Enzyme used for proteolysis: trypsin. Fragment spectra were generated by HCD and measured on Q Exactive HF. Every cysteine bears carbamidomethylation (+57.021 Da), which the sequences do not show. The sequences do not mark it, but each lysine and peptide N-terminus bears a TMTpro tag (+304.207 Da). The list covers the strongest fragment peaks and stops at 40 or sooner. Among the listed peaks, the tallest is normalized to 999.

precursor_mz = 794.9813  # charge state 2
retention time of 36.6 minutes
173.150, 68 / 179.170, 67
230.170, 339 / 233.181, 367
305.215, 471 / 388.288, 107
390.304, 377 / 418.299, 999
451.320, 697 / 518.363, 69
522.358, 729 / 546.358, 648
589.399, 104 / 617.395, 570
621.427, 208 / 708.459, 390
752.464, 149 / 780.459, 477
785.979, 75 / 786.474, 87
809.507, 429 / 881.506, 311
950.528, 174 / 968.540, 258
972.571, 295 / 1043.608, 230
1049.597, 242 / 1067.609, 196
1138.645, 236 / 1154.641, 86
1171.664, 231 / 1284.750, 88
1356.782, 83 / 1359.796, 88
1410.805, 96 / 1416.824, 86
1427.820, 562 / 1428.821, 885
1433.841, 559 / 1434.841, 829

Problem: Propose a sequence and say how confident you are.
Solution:
#1 LQAYTSVAK: 99%

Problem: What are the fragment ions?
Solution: 305.215 tag ion | 390.304 a1 | 418.299 b1 | 451.320 y1 | 518.363 a2 | 522.358 y2 | 546.358 b2 | 589.399 a3 | 617.395 b3 | 621.427 y3 | 708.459 y4 | 752.464 a4 | 780.459 b4 | 785.979 prec-H2O^2 | 786.474 prec-NH3^2 | 809.507 y5 | 881.506 b5 | 950.528 b6-H2O | 968.540 b6 | 972.571 y6 | 1043.608 y7 | 1049.597 b7-H2O | 1067.609 b7 | 1138.645 b8 | 1154.641 y8-NH3 | 1171.664 y8

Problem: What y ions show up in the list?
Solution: y1, y2, y3, y4, y5, y6, y7 and y8.